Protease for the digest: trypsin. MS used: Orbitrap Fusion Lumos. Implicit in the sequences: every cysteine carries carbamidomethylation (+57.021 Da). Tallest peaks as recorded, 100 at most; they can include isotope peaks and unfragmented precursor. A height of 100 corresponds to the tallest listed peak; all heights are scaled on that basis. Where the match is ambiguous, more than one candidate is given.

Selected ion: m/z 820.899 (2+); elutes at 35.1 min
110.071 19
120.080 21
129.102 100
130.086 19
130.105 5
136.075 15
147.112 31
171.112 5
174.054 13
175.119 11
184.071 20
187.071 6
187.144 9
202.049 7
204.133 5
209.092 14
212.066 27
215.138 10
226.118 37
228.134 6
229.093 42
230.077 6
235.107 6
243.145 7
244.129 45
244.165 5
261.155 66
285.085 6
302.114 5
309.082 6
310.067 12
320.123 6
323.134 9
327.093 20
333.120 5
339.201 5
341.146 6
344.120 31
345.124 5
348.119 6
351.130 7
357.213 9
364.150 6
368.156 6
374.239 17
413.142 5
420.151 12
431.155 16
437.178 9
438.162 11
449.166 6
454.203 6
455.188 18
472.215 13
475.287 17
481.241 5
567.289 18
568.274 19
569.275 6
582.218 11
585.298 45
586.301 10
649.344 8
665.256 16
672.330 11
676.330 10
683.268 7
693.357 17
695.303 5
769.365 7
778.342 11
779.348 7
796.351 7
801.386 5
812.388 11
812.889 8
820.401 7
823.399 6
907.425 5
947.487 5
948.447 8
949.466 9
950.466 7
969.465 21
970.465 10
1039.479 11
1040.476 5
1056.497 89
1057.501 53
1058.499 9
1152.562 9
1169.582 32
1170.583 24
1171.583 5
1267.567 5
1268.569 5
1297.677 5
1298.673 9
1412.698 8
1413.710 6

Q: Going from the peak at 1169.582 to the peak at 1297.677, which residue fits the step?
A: The gap is 128.095, which matches lysine (K), residue mass 128.095.

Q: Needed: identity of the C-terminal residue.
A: K = lysine.

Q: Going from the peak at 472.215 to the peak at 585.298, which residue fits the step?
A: The residue mass of leucine or isoleucine (L/I) is 113.084, which matches the gap of 113.083.

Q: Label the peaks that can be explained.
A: immonium F 120.08, y1-H2O 129.10, y1-NH3 130.09, y1-H2O+i 130.11, y1 147.11, internal-TI-CO 187.14, b2-NH3 212.07, internal-TI 215.14, internal-IN 228.13, b2 229.09, internal-ND 230.08, internal-SF 235.11, y2-H2O 243.15, y2-NH3 244.13, y2 261.16, internal-W[+31.9898]T-H2O 302.11, internal-W[+31.9898]T 320.12, b3-NH3 327.09, b3 344.12, b3+i 345.12, internal-EW[+31.9898] 348.12, y3-NH3 357.21, internal-SFE 364.15, y3 374.24, internal-EW[+31.9898]T-H2O 431.16, internal-EW[+31.9898]T 449.17, b4-H2O 454.20, b4-NH3 455.19, b4 472.22, y4 475.29, b5-H2O 567.29, b5-NH3 568.27, b5-NH3+i 569.28, internal-SFEW[+31.9898] 582.22, b5 585.30, b5+i 586.30, y10^2 649.34, b6 672.33, y5-NH3 676.33, y5 693.36, b7-H2O 801.39, prec-NH3^2 812.39, prec-NH3^2+i 812.89, b8 948.45, y7 969.47, y7+i 970.47, y8-NH3 1039.48, y8-NH3+i 1040.48, y8 1056.50, y8+i 1057.50, y8+2i 1058.50, y9-NH3 1152.56, y9 1169.58, y9+i 1170.58, y9+2i 1171.58, b10 1267.57, b10+i 1268.57, y10 1297.68, y11 1412.70, y11+i 1413.71

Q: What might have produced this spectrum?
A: NNDKISFEW[+31.9898]TINK (high)

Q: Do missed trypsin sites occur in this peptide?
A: The number of missed sites is 1: after K4.

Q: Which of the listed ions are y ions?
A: y1, y2, y3, y4, y5, y7, y8, y9, y10 and y11.